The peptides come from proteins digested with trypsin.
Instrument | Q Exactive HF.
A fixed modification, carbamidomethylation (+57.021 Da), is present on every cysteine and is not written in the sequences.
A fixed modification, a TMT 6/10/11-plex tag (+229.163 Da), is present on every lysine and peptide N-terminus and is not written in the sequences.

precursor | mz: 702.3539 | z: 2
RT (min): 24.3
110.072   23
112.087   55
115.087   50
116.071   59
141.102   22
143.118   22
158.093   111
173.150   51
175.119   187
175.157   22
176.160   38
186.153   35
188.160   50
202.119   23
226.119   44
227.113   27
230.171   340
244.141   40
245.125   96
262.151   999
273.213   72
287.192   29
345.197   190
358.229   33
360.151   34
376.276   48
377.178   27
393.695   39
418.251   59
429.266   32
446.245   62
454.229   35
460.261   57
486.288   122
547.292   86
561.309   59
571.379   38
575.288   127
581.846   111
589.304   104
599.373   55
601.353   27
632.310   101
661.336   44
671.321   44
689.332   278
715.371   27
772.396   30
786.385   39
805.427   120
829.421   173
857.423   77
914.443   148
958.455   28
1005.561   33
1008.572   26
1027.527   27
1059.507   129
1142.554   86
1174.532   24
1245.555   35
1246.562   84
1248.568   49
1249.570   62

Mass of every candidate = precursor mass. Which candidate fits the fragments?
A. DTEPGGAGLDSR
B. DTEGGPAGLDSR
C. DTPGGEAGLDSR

B, peptide DTEGGPAGLDSR. Per candidate, the matched b and y ions number 15 for A, 18 for B and 13 for C.

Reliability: 0.99
Matched peaks: 262.151 is y2 | 230.171 is whole tag | 689.332 is b5 | 345.197 is b1 | 175.119 is y1 | 829.421 is y9 | 914.443 is b8 | 1059.507 is y11 | 575.288 is b3 | 158.093 is y1-NH3 | 632.310 is b4 | 245.125 is y2-NH3 | 1142.554 is b10 | 857.423 is b7 | 446.245 is b2 | 418.251 is a2 | 112.087 is immonium R-NH3 | 661.336 is a5 | 671.321 is b5-H2O | 226.119 is int. GPA | 244.141 is y2-H2O | 786.385 is b6 | 454.229 is int. PAGLD | 360.151 is y3-NH3 | 772.396 is y8 | 958.455 is y10 | 377.178 is y3 | 1027.527 is b9 | 715.371 is y7